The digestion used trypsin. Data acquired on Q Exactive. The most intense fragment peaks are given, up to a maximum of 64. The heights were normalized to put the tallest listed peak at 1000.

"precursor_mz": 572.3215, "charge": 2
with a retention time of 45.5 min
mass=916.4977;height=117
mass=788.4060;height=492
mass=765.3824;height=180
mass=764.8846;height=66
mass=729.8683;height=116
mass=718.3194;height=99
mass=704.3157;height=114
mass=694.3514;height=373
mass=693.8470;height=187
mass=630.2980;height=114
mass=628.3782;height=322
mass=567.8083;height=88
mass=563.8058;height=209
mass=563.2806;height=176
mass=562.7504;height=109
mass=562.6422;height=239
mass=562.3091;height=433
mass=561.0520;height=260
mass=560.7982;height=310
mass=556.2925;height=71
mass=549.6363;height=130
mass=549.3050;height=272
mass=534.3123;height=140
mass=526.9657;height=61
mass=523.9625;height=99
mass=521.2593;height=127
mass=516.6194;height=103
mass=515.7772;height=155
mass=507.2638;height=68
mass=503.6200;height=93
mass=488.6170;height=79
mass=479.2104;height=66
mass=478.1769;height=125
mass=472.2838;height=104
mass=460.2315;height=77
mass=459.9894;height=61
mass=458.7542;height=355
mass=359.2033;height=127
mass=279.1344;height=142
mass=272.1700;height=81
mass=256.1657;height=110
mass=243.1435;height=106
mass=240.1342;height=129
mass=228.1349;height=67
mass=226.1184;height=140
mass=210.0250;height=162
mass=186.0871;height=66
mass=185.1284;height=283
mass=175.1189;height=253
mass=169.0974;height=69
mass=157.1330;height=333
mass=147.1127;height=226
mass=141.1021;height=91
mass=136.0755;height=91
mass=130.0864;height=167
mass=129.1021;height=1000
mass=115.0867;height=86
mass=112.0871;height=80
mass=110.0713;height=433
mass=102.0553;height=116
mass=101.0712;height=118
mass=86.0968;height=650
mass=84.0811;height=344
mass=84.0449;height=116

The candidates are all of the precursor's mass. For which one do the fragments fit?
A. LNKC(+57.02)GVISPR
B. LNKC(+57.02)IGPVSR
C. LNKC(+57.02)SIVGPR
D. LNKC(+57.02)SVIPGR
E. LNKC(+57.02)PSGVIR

Candidate A. b and y ions matched: 10 for A, 7 for B, 8 for C, 7 for D and 7 for E.

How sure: 99%
Marked peaks:
86.0968 imm. L/I
788.4060 y7+
458.7542 y8++
84.0811 imm. K-NH3
628.3782 y6+
175.1189 y1+
563.8058 precursor-NH3++
515.7772 y9++
359.2033 y3+
916.4977 y8+
472.2838 y4+
272.1700 y2+
112.0871 imm. R-NH3
507.2638 y9-NH3++
228.1349 b2+